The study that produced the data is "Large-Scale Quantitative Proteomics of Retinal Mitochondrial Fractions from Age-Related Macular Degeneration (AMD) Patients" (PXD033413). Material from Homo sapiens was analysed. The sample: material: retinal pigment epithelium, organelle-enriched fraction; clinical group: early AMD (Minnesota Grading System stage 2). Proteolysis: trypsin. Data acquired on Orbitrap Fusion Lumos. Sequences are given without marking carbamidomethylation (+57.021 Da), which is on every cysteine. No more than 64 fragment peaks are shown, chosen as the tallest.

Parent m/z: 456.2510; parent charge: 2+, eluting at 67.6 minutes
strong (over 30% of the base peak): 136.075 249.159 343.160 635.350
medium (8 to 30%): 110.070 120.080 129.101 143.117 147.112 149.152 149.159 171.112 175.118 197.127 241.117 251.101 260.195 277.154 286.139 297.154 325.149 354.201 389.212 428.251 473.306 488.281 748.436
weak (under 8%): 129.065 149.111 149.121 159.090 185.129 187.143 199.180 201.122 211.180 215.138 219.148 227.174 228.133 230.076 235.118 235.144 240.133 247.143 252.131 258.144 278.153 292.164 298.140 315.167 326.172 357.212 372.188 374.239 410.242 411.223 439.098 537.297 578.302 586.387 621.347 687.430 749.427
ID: YLFVVDR, probability 0.98
Mods: none; Chemical formula: C44H66N10O11; Mass error: -4.2 ppm; Share of listed intensity explained: 47%; Bond coverage: 5 of 6; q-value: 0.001; Taxon: Homo sapiens; Neutral mass: 910.487 Da; Order not fixed by the main ion series: V5-D6
Fragment ions: 175.118 (y1+), 389.212 (y3+), 488.281 (y4+), 635.350 (y5+), 748.436 (y6+), 277.154 (b2+), 372.188 (y3-NH3+), 249.159 (a2+), 219.148 (internal FV-CO), 247.143 (internal FV), 120.080 (imm(F)), 136.075 (imm(Y))